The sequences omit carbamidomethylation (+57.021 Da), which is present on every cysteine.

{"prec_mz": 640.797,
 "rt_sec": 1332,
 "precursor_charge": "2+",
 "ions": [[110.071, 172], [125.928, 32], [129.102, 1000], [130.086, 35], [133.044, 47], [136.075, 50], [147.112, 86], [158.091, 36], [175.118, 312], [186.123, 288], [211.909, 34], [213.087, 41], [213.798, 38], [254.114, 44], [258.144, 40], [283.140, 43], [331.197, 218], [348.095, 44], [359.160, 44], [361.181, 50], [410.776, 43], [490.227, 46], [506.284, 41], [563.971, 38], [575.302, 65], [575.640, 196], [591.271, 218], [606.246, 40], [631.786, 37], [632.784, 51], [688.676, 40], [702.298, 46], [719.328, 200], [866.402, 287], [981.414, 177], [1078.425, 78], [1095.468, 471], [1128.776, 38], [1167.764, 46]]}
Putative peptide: GKNDFQTEADR
ID confidence: confident
Alternatives: none found
Cleavages seen: 8 of 10
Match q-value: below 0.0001
Precursor neutral mass: 1279.579 Da
Labelled peaks:
ion	m/z
y1-NH3	158.091
y1	175.118
b2	186.123
b3-NH3	283.140
y3	361.181
y4	490.227
y5	591.271
prec-H2O²⁺	631.786
y6-NH3	702.298
y6	719.328
y7	866.402
y8	981.414
y9	1095.468

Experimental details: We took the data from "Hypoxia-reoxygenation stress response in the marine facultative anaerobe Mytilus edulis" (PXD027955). Sample species: Mytilus edulis. Conditions of this sample: material: digestive gland mitochondria; extract: phosphoprotein enrichment; treatment: normoxic control. The digest was prepared with trypsin. The instrument used was Q Exactive.